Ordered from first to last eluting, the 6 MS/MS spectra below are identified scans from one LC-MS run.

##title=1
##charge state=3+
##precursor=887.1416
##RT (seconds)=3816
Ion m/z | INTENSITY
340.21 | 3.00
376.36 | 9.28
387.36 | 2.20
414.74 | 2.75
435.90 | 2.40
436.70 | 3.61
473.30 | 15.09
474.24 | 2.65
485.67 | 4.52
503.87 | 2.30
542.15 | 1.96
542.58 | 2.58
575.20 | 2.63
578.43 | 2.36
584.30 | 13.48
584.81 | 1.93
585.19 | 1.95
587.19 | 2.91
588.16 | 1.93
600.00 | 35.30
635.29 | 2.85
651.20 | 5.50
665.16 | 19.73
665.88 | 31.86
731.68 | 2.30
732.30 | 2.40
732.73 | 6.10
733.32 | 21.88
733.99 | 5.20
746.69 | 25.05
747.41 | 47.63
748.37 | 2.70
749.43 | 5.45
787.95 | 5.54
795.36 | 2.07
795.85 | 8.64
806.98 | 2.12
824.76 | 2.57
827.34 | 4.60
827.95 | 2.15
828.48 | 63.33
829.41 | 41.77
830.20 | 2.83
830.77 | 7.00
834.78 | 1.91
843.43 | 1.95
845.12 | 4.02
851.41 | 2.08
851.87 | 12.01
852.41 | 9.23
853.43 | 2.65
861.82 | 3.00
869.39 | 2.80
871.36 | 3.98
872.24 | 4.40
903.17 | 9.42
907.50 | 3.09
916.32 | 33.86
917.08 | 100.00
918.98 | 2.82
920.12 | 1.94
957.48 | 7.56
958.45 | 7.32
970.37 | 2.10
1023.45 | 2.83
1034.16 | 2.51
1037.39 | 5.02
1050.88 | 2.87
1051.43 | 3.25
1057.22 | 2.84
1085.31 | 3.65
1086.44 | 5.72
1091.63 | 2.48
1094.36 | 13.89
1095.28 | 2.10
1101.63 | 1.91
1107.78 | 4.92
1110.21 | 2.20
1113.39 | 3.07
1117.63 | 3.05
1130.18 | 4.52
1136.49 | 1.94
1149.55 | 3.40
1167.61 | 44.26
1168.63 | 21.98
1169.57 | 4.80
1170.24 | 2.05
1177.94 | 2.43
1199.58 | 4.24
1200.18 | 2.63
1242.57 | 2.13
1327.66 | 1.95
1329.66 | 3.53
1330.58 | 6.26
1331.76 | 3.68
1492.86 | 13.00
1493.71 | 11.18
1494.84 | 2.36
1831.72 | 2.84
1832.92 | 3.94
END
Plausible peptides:
- [TMT6plex]-GQYGHVVIDMYPLEPGSNPK[TMT6plex]	confident
Modified residues: a TMT 6/10/11-plex tag on the N-terminus and a TMT 6/10/11-plex tag on K20
Calculated mass: 2658.3882 Da
Intensity explained: 48%
Backbone bonds with an ion: 11 of 19
Peak annotations: y1 at 376.36, y2 at 473.30, y6 at 828.48, y6²⁺ at 414.74, y7 at 957.48, y9 at 1167.61, y9²⁺ at 584.30, b3 at 578.43, b4 at 635.29, b6 at 871.36, b9²⁺ at 600.00, b10 at 1329.66, b10²⁺ at 665.16, b11 at 1492.86, b11²⁺ at 746.69, b12²⁺ at 795.85, b13²⁺ at 851.87, b14²⁺ at 916.32, b18²⁺ at 1094.36, y2 13C at 474.24, y6 13C at 829.41, y9 13C at 1168.63, b11 13C at 1493.71

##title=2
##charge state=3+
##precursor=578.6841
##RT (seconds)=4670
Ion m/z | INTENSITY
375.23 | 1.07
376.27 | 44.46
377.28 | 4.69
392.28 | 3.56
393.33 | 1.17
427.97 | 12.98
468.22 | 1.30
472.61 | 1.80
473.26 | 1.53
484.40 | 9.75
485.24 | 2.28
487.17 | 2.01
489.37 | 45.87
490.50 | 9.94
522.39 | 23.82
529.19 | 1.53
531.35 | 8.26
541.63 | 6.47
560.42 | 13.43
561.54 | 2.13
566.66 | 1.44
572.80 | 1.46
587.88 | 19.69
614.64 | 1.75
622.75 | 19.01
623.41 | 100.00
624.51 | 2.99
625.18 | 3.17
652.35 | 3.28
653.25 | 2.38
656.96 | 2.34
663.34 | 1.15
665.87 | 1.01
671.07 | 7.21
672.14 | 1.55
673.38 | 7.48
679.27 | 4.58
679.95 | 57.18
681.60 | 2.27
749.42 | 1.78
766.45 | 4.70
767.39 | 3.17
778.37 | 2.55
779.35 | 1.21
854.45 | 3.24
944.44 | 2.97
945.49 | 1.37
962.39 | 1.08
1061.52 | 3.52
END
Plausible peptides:
- [TMT6plex]-QASFDPSVLAIK[TMT6plex]	confident
Modified residues: a TMT 6/10/11-plex tag on the N-terminus and a TMT 6/10/11-plex tag on K12
Calculated mass: 1733.0129 Da
Intensity explained: 76%
Backbone bonds with an ion: 5 of 11
Peak annotations: y1 at 376.27, y2 at 489.37, y3 at 560.42, y4 at 673.38, b5 at 778.37, b8 at 1061.52, b8²⁺ at 531.35, b9²⁺ at 587.88, b10²⁺ at 623.41, b11²⁺ at 679.95, b7-H2O at 944.44, b8-H2O²⁺ at 522.39, b11-H2O²⁺ at 671.07, y1 13C at 377.28, y2 13C at 490.50, y3 13C at 561.54, b5 13C at 779.35

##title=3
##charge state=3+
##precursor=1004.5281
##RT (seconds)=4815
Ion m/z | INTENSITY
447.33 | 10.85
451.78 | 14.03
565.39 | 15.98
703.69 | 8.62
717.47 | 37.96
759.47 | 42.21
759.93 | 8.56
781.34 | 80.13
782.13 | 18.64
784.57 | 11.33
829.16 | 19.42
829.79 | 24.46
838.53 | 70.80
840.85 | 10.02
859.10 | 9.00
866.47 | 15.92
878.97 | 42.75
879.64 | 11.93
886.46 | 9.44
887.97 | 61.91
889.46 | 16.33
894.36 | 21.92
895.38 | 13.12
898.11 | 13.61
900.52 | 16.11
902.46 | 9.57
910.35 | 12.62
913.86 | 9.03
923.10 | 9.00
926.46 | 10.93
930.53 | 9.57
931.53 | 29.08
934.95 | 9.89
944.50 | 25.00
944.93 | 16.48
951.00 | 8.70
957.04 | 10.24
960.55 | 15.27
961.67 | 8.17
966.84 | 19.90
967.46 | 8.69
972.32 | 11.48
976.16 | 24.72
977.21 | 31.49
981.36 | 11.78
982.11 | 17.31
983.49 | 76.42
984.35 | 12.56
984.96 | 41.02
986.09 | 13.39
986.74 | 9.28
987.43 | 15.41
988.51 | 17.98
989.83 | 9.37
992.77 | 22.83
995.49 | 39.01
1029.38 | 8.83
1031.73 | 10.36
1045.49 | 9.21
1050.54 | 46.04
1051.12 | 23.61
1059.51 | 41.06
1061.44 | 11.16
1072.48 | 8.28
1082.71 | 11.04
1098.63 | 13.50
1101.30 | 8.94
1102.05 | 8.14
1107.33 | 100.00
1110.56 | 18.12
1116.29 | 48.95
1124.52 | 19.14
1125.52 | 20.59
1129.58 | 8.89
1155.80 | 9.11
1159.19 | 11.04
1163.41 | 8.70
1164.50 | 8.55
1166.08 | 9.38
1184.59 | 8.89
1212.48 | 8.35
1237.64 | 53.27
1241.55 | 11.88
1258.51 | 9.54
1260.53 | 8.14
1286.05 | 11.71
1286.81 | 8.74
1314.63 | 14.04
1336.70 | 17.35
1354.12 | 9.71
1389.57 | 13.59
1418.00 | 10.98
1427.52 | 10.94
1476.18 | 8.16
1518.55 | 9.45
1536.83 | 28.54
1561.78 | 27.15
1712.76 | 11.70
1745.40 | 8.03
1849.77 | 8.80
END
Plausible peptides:
- [TMT6plex]-AK[TMT6plex]EDNIEMQGTVLETLPNTM[Oxidation]FR	confident
Modified residues: a TMT 6/10/11-plex tag on the N-terminus, a TMT 6/10/11-plex tag on K2 and oxidation on M20
Calculated mass: 3010.5509 Da
Intensity explained: 42%
Backbone bonds with an ion: 10 of 21
Peak annotations: y6 at 781.34, y7 at 894.36, y8 at 995.49, y9 at 1124.52, y10 at 1237.64, y11 at 1336.70, b4 at 902.46, b4²⁺ at 451.78, b6 at 1129.58, b6²⁺ at 565.39, b7 at 1258.51, b8 at 1389.57, b11²⁺ at 838.53, b12²⁺ at 887.97, b13²⁺ at 944.50, b15²⁺ at 1059.51, b16²⁺ at 1116.29, b12-H2O²⁺ at 878.97, b15-H2O²⁺ at 1050.54, b16-H2O²⁺ at 1107.33, b17-H2O²⁺ at 1155.80, a3 or b9²⁺ at 759.47, y7 13C at 895.38

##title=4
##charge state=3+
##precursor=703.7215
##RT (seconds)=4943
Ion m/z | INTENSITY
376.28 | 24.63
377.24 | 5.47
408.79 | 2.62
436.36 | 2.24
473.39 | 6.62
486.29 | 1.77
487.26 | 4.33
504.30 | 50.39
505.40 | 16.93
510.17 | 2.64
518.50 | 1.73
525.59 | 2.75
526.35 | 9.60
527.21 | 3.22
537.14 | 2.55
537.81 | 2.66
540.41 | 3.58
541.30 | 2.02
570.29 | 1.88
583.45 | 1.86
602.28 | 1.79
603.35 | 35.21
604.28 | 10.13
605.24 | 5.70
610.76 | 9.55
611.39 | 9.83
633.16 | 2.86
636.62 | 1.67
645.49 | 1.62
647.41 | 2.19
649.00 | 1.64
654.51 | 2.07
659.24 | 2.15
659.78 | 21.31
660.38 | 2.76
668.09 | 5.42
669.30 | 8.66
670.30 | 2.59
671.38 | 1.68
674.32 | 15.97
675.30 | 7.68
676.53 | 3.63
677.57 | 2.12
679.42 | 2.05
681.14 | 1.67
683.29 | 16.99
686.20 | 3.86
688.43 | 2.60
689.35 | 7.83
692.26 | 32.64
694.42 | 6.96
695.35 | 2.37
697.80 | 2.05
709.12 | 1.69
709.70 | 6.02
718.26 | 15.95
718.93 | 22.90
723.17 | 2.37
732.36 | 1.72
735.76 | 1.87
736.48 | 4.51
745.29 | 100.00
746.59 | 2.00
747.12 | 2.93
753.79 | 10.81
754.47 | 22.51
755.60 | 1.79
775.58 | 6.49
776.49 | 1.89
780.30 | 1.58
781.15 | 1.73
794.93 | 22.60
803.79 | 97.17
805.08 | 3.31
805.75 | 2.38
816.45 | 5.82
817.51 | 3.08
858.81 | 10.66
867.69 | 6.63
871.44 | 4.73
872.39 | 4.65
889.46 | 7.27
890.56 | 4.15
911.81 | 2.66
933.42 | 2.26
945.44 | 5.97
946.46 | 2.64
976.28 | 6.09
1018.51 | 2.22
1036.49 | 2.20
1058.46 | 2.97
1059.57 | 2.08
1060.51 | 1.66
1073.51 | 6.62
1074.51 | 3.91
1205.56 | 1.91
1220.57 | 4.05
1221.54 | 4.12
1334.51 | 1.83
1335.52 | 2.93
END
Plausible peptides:
- [TMT6plex]-GAPDVFEQFNTAVQK[TMT6plex]	confident
Modified residues: a TMT 6/10/11-plex tag on the N-terminus and a TMT 6/10/11-plex tag on K15
Calculated mass: 2108.1308 Da
Intensity explained: 58%
Backbone bonds with an ion: 11 of 14
Peak annotations: y1 at 376.28, y2 at 504.30, y3 at 603.35, y4 at 674.32, y5 at 775.58, y6 at 889.46, y7 at 1036.49, y9²⁺ at 647.41, b4 at 570.29, b5 at 669.30, b6 at 816.45, b7 at 945.44, b8 at 1073.51, b9 at 1220.57, b9²⁺ at 610.76, b11²⁺ at 718.26, b12²⁺ at 753.79, b13²⁺ at 803.79, y2-NH3 at 487.26, y6-H2O at 871.44, b12-H2O²⁺ at 745.29, y1 13C at 377.24, y2 13C at 505.40, y3 13C at 604.28, b5 13C at 670.30, y4 13C at 675.30, y5 13C at 776.49, b6 13C at 817.51, y6 13C at 890.56, b7 13C at 946.46, b8 13C at 1074.51

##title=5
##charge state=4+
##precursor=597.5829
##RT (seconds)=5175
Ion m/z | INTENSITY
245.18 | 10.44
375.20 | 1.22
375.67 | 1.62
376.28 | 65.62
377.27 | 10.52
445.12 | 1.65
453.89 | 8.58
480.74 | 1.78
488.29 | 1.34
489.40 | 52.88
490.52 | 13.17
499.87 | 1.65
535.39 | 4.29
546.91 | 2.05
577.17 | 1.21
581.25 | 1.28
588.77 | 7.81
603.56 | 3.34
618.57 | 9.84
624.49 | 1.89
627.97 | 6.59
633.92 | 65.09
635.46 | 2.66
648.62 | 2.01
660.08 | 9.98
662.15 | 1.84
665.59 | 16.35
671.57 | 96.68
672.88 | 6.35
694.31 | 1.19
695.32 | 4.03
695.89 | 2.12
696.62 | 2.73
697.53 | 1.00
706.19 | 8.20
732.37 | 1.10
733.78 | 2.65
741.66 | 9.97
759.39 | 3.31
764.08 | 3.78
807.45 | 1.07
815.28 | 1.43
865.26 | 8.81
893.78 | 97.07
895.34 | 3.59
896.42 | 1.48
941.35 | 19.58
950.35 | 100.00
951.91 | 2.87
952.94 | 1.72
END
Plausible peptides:
- [TMT6plex]-EASAGNFADLLAHSDGLIK[TMT6plex]	confident
Modified residues: a TMT 6/10/11-plex tag on the N-terminus and a TMT 6/10/11-plex tag on K19
Calculated mass: 2386.2898 Da
Intensity explained: 65%
Backbone bonds with an ion: 12 of 18
Peak annotations: y1 at 376.28, y2 at 489.40, y2²⁺ at 245.18, y8²⁺ at 535.39, y10²⁺ at 648.62, y11²⁺ at 706.19, y12²⁺ at 741.66, b6 at 759.39, b7²⁺ at 453.89, b9²⁺ at 546.91, b10²⁺ at 603.56, b11²⁺ at 660.08, b12²⁺ at 695.32, b13²⁺ at 764.08, b15²⁺ at 865.26, b16²⁺ at 893.78, b17²⁺ at 950.35, y16-H2O³⁺ at 618.57, b17-H2O²⁺ or b17-NH3²⁺ at 941.35, y1 13C at 377.27, y2 13C at 490.52

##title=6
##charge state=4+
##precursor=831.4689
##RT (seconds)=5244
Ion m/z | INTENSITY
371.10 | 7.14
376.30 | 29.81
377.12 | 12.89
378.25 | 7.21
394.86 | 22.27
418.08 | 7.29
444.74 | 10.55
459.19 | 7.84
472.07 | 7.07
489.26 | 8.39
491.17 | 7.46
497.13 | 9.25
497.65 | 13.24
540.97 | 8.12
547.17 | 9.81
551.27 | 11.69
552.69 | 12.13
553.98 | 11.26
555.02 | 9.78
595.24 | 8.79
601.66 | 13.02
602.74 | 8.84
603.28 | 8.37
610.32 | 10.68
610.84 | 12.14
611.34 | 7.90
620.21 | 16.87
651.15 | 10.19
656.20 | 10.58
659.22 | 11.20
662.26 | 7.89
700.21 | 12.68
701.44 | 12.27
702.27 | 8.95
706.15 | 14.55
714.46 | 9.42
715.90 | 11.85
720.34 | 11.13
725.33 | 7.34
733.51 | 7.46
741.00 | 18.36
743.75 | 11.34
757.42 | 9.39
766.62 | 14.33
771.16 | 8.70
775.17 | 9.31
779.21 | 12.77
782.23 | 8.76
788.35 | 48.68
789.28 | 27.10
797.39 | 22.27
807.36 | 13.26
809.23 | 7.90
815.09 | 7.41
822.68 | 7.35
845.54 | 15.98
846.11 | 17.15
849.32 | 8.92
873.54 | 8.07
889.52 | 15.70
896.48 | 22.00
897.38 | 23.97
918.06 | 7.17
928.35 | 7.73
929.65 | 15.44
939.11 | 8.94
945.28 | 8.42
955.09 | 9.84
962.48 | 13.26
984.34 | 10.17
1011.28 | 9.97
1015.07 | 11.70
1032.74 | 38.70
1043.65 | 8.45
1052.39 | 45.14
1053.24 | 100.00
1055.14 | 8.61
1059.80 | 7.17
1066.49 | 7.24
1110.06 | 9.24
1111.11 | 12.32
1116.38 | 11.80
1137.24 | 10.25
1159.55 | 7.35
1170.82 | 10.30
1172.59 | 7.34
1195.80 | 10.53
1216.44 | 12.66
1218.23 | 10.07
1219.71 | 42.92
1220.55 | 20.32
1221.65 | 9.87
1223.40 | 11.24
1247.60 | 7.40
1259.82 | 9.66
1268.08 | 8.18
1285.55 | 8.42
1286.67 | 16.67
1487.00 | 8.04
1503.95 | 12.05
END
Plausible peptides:
- [TMT6plex]-LNVPENPIIPYIEGDGIGVDVTPAMLK[TMT6plex]	fairly confident
Modified residues: a TMT 6/10/11-plex tag on the N-terminus and a TMT 6/10/11-plex tag on K27
Calculated mass: 3321.8300 Da
Intensity explained: 25%
Backbone bonds with an ion: 8 of 26
Peak annotations: y1 at 376.30, y2 at 489.26, y5 at 788.35, y5²⁺ at 394.86, y6 at 889.52, b6 at 896.48, b9 at 1219.71, b17²⁺ at 1032.74, b19²⁺ at 1111.11, b22²⁺ at 1268.08, y18²⁺ or b18-H2O²⁺ at 1052.39, y5 13C at 789.28, b9 13C at 1220.55

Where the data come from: Species of origin: Escherichia coli. The study tests how a high-abundance recombinant protein (BSA) interferes with quantification of E. coli host cell proteins in TMT-multiplexed carrier-proteome experiments. It compares MS2 and MS3 (SPS with real-time search) acquisition methods and introduces an interference detection channel to flag co-isolation and co-fragmentation. Sample conditions: strain: DH5-alpha; material: cell lysate digest; medium: LB broth. For digestion, trypsin was used. Mass spectrometer Orbitrap Fusion, fragmentation CID. Fragment m/z values are accurate only to about 0.5.